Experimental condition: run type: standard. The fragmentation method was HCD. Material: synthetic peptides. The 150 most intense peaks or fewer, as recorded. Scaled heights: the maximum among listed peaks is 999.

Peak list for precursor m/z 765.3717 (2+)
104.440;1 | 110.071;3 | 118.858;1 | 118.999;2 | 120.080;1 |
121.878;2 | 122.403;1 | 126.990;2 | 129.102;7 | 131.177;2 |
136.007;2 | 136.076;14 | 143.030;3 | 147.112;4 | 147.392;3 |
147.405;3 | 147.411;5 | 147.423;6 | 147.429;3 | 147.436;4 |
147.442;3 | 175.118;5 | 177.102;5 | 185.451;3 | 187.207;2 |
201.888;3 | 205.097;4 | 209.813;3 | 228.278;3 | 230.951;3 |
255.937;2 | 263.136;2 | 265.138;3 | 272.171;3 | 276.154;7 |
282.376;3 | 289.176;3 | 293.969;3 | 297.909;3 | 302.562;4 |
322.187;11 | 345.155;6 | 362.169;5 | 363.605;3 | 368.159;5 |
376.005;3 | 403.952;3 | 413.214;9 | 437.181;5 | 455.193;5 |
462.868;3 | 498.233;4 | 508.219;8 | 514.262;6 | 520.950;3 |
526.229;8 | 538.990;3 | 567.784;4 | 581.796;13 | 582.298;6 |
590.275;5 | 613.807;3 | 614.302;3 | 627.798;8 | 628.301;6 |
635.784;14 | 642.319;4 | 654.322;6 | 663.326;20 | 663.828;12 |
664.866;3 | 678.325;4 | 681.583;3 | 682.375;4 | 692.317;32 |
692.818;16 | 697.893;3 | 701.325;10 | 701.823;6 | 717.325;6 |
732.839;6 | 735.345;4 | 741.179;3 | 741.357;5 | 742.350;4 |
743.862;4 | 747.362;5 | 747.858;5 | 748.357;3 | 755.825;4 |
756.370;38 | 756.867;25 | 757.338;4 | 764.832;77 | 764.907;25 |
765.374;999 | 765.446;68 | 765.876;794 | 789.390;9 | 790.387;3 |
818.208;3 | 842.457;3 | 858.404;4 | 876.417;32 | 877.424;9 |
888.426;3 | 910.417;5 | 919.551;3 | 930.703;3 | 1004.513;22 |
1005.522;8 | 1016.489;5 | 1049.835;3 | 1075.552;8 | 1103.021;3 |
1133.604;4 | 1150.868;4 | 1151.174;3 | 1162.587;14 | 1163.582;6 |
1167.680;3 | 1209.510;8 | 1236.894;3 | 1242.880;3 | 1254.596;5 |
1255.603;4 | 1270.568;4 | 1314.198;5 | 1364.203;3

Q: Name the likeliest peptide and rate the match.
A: GFYSAKSFQTHEK (very strong)

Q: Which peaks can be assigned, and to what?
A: 110.071 (imm. H), 120.080 (imm. F), 129.102 (y1-H2O), 136.076 (imm. Y), 147.112 (y1), 177.102 (a2), 205.097 (b2), 276.154 (y2), 368.159 (b3), 413.214 (y3), 437.181 (b4-H2O), 455.193 (b4), 498.233 (a5), 508.219 (b5-H2O), 514.262 (y4), 526.229 (b5), 581.796 (y10++), 582.298 (y10++ M+1), 627.798 (b11++), 628.301 (b11++ M+1), 642.319 (y5), 654.322 (b6), 663.326 (y11++), 663.828 (y11++ M+1), 692.317 (b12++), 692.818 (b12++ M+1), 741.357 (b7), 756.370 (precursor-H2O++), 756.867 (precursor-H2O++ M+1), 765.374 (precursor++), 765.876 (precursor++ M+1), 789.390 (y6), 790.387 (y6 M+1), 858.404 (y7-H2O), 876.417 (y7), 877.424 (y7 M+1), 888.426 (b8), 1004.513 (y8), 1005.522 (y8 M+1), 1016.489 (b9), 1075.552 (y9), 1162.587 (y10), 1163.582 (y10 M+1), 1254.596 (b11), 1255.603 (b11 M+1)

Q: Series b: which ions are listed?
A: b2, b3, b4, b5, b6, b7, b8, b9, b11 and b12.

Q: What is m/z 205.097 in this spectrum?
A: m/z 205.097 is identified as b2, representing the first 2 residues (GF), charge 1+.

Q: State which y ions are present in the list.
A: y1, y2, y3, y4, y5, y6, y7, y8, y9, y10 and y11.

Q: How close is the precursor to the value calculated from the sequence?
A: Theoretical m/z 765.3728; mass error -1.4 ppm.